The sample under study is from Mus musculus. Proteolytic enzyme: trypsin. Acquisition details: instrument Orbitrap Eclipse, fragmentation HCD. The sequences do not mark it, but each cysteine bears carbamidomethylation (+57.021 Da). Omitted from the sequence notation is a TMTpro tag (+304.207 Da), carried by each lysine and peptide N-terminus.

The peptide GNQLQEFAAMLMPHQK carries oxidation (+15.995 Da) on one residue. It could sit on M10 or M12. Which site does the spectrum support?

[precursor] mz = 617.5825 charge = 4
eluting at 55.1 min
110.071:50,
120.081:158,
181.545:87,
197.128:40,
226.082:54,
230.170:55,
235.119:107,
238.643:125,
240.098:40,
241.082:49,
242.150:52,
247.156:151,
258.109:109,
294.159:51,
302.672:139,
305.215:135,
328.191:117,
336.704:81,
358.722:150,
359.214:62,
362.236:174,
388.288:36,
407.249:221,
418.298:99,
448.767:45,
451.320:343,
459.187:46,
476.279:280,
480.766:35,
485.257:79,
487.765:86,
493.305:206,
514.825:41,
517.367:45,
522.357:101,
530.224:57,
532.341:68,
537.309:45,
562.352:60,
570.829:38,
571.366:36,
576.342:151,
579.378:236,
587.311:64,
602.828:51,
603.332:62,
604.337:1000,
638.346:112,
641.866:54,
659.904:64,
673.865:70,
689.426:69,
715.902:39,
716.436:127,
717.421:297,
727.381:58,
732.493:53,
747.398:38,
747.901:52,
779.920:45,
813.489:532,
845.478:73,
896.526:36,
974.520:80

Fits M12, not M10: y(5)^2 at 480.766 and y(6)^2 at 537.309. The answer is M12, corresponding to GNQLQEFAAMLM[+15.9949]PHQK.

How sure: 95%
Assigned peaks: 604.337 [b(3)] | 813.489 [y(4)] | 451.320 [y(1)] | 717.421 [b(4)] | 476.279 [b(2)] | 579.378 [y(2)] | 407.249 [y(4)^2] | 362.236 [b(1)] | 120.081 [Imm-F] | 576.342 [a(3)] | 358.722 [y(3)^2] | 305.215 [tag ion] | 716.436 [y(3)] | 638.346 [y(8)^2] | 258.109 [internal QE] | 235.119 [internal PH] | 974.520 [b(6)] | 845.478 [b(5)] | 673.865 [y(9)^2] | 689.426 [a(4)] | 587.311 [b(3)-17] | 603.332 [y(7)^2 isotope] | 562.352 [y(2)-17] | 641.866 [y(9)-64^2] | 242.150 [internal QL] | 747.901 [y(10)^2 isotope] | 602.828 [y(7)^2] | 110.071 [Imm-H] | 448.767 [y(5)-64^2] | 537.309 [y(6)^2] | 240.098 [internal QE-18] | 747.398 [y(10)^2] | 570.829 [y(7)-64^2] | 896.526 [y(5)-64] | 480.766 [y(5)^2]